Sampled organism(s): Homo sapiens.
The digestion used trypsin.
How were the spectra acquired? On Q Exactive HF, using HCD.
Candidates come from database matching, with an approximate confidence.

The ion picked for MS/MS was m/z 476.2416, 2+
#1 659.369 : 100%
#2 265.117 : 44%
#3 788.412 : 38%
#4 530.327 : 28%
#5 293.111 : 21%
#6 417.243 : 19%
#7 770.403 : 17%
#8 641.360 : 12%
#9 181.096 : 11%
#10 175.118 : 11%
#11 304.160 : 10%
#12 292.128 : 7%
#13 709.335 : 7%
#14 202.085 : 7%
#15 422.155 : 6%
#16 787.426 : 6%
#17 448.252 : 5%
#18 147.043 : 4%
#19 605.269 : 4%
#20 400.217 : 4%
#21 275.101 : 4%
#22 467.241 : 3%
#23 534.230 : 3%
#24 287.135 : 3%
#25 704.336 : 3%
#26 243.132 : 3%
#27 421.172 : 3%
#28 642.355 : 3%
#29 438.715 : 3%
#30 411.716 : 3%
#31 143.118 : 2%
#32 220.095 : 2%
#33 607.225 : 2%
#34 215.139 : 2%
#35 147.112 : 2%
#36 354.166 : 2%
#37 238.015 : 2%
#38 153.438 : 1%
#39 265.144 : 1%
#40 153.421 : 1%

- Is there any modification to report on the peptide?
  Negative.

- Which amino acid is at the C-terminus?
  The residue is arginine (R).

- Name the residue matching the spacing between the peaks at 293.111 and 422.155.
  They sit 129.044 apart, and that matches glutamate (E) (residue mass 129.043).

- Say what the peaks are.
  y1 +R at 175.118 | y3 +EL at 417.243 | y4 +I at 530.327 | y5 +E at 659.369 | y6 +E at 788.412 | b2 +YE at 293.111 | b3 +E at 422.155 | y3-NH3 at 400.217 | y5-H2O at 641.360 | y6-H2O at 770.403 | b2-H2O at 275.101 | a2 at 265.117 | internal EI-CO at 215.139 | internal EI at 243.132

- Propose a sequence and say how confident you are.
  YEEIELR (prob. 0.85); or YEEILER (prob. 0.10)
The peaks leave doubt about the order of one residue pair.

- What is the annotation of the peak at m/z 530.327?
  The ion observed at m/z 530.327 is y4. It represents the last 4 residues (IELR), charge 1+.

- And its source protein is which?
  Nicotinamide/nicotinic acid mononucleotide adenylyltransferase 2 (NMNAT2, Q9BZQ4), residues 188 to 194.